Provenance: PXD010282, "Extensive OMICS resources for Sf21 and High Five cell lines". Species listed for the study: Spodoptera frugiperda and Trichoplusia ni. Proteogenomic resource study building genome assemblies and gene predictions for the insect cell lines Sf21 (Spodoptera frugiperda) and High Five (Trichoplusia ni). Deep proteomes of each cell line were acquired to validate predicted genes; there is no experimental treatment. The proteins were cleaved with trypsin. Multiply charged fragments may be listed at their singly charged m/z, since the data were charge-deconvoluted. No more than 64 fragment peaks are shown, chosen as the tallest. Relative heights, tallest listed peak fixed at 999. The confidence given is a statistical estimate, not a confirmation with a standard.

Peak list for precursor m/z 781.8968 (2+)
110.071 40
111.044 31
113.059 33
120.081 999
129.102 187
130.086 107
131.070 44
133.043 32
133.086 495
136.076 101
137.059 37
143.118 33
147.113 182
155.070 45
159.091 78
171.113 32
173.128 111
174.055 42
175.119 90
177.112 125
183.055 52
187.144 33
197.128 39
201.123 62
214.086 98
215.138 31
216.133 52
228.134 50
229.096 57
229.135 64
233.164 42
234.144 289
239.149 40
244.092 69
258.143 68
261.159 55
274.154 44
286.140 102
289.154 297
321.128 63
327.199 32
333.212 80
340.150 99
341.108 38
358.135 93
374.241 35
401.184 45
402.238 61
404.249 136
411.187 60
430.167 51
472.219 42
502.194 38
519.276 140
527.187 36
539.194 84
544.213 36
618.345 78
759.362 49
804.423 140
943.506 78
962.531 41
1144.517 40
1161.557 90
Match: [Formyl]-LFINNEWVDAVSK
Match probability: 0.90
Other contenders: nothing close
Modifications: formylation on the N-terminus
Matched intensity: 60%
Order not fixed by the main ion series: L1-F2, N4-E6
Marked peaks: 120.081 (Imm-F) | 129.102 (y1-18) | 130.086 (y1-17) | 143.118 (AV-28 internal) | 147.113 (y1) | 159.091 (Imm-W) | 171.113 (AV internal) | 216.133 (y2-18) | 228.134 (IN internal) | 234.144 (y2) | 244.092 (NE internal) | 258.143 (AVS internal) | 261.159 (a2) | 286.140 (VDA internal) | 289.154 (b2) | 333.212 (y3) | 358.135 (NNE internal) | 374.241 (a3) | 401.184 (WVD internal) | 402.238 (b3) | 404.249 (y4) | 472.219 (WVDA internal) | 519.276 (y5) | 544.213 (NNEW internal) | 618.345 (y6) | 759.362 (b6) | 804.423 (y7) | 1144.517 (y10-17) | 1161.557 (y10)